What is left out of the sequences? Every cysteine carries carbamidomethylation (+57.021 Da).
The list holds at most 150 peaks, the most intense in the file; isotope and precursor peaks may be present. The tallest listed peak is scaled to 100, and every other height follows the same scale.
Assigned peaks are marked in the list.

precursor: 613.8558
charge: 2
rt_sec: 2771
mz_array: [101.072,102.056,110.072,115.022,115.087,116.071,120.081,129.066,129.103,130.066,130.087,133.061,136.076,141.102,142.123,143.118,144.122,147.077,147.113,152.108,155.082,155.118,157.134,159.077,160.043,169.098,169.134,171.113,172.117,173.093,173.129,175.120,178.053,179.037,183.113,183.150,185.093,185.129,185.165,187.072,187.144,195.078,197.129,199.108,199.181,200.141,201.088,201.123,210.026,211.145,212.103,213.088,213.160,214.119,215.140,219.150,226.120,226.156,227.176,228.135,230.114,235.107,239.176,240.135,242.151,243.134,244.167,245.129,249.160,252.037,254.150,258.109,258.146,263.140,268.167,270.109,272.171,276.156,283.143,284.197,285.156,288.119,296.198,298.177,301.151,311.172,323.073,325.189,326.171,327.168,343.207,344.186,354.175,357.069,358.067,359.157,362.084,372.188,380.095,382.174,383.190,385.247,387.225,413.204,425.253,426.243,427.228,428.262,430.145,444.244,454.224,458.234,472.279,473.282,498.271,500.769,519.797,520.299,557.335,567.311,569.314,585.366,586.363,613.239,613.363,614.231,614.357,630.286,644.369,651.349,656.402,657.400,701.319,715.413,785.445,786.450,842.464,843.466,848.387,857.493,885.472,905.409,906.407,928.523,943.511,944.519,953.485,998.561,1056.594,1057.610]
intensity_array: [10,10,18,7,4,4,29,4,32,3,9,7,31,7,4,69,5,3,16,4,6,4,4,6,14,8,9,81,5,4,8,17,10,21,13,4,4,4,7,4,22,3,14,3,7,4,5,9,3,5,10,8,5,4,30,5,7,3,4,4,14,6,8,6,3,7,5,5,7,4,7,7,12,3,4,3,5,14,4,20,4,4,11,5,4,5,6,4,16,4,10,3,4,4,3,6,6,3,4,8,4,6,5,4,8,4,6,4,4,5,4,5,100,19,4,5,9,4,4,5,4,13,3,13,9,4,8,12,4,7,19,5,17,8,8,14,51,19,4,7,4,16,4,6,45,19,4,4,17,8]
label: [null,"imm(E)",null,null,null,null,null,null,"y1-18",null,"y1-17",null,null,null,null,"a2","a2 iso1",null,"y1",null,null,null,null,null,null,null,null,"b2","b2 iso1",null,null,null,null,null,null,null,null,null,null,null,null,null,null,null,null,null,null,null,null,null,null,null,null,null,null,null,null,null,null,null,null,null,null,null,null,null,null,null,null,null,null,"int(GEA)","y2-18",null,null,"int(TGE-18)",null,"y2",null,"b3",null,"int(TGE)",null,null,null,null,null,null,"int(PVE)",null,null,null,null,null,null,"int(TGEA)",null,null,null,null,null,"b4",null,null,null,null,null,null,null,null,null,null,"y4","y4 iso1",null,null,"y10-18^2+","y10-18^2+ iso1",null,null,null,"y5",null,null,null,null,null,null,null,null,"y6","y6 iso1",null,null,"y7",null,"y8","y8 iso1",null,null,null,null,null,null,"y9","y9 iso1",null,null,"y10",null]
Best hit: AVLTGEALPVEK
How sure: 99%
Competing matches: none found
Theoretical neutral mass: 1225.6918 Da
Explained intensity: 43%
Backbone bonds with an ion: 9 of 11
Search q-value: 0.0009
Order taken from the database: A1-V2, P9-V10

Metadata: Proteins were proteolysed with trypsin. Acquired on Q Exactive with HCD.